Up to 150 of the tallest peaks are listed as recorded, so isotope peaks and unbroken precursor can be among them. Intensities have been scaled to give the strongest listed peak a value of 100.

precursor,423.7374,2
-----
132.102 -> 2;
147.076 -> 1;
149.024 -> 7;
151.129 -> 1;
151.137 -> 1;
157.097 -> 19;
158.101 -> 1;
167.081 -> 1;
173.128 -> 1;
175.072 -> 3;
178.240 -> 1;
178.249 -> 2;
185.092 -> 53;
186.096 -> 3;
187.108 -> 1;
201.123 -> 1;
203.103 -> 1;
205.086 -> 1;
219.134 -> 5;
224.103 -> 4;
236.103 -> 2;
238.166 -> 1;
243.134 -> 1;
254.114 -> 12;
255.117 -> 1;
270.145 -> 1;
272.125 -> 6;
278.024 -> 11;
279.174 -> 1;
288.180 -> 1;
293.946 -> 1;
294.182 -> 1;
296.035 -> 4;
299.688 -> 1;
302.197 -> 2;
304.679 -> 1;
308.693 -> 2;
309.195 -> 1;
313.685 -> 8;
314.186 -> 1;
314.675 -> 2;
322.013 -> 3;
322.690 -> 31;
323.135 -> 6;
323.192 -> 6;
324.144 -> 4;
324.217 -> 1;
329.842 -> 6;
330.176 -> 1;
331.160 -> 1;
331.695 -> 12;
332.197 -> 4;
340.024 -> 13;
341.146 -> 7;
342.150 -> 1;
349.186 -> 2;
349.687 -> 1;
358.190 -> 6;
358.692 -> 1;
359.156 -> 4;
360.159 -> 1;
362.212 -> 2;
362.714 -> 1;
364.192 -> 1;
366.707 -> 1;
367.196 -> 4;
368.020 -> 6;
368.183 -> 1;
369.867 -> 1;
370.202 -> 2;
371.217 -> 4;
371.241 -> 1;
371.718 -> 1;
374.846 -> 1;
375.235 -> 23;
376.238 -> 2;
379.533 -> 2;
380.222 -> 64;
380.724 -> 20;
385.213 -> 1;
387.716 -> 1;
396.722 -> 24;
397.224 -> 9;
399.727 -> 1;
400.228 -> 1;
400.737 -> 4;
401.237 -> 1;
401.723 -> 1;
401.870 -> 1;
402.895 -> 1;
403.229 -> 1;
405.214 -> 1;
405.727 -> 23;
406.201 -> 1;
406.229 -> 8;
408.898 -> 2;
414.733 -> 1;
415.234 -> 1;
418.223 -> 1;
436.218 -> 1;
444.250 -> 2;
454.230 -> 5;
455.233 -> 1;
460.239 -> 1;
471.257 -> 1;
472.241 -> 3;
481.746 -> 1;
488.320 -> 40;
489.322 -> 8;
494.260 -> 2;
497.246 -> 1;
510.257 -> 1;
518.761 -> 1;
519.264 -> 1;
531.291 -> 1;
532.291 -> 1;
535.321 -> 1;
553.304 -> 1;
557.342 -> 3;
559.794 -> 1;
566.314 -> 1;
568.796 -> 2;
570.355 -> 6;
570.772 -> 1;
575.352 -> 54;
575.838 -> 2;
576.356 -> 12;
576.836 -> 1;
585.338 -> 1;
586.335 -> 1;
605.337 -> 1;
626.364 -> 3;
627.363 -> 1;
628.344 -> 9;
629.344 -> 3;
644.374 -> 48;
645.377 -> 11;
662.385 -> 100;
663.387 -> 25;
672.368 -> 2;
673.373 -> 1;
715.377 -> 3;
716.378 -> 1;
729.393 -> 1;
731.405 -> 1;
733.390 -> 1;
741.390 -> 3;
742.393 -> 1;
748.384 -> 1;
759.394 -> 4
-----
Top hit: SPSSIRSL, probability 99%
Formula: C35H63N11O13
Monoisotopic mass: 845.4607 Da
Explained intensity: 72%
Protein match: DNA replication licensing factor MCM5 (MCM5, P33992)
Organism: Homo sapiens
Neutral mass: 845.460 Da
Order taken from the database: none
Ions assigned:
mz,ion
132.102,y(1)
147.076,int. SS-CO
157.097,a(2)
158.101,a(2) M+1
167.081,b(2)-H2O
175.072,int. SS
185.092,b(2)
186.096,b(2) M+1
201.123,y(2)-H2O
219.134,y(2)
254.114,b(3)-H2O
255.117,b(3)-H2O M+1
272.125,b(3)
279.174,y(5)-H2O++
288.180,y(5)++
314.675,b(6)++
322.690,y(6)-H2O++
323.192,y(6)-H2O++ M+1
331.160,a(4)
331.695,y(6)++
332.197,y(6)++ M+1
341.146,b(4)-H2O
342.150,b(4)-H2O M+1
349.186,b(7)-H2O++
349.687,b(7)-H2O++ M+1
358.190,b(7)++
358.692,b(7)++ M+1
359.156,b(4)
360.159,b(4) M+1
371.217,y(7)-H2O++
371.718,y(7)-H2O++ M+1
375.235,y(3)
376.238,y(3) M+1
380.222,y(7)++
380.724,y(7)++ M+1
414.733,p-H2O++
454.230,b(5)-H2O
455.233,b(5)-H2O M+1
472.241,b(5)
488.320,y(4)
489.322,y(4) M+1
557.342,y(5)-H2O
575.352,y(5)
576.356,y(5) M+1
628.344,b(6)
629.344,b(6) M+1
644.374,y(6)-H2O
645.377,y(6)-H2O M+1
662.385,y(6)
663.387,y(6) M+1
715.377,b(7)
716.378,b(7) M+1

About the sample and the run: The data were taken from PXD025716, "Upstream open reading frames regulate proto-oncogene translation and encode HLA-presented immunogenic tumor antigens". The analysed material came from Homo sapiens. Immunopeptidome study searching for HLA class I ligands derived from upstream open reading frames (uORFs) in malignant and benign tissues to find tumor-associated antigens. This deposit holds only benign CD34-enriched hematopoietic progenitor cells from five donors, each measured in 3 to 5 technical replicate injections. Experimental condition: material: CD34-enriched hematopoietic progenitor cells from mobilized blood; clinical group: benign (no hematological malignancy); extract: HLA class I peptides (W6/32 immunoaffinity); method: nano-LC-MS/MS, Orbitrap Fusion Lumos, CID, positive. No protease was added before measurement. The fragmentation method was CID.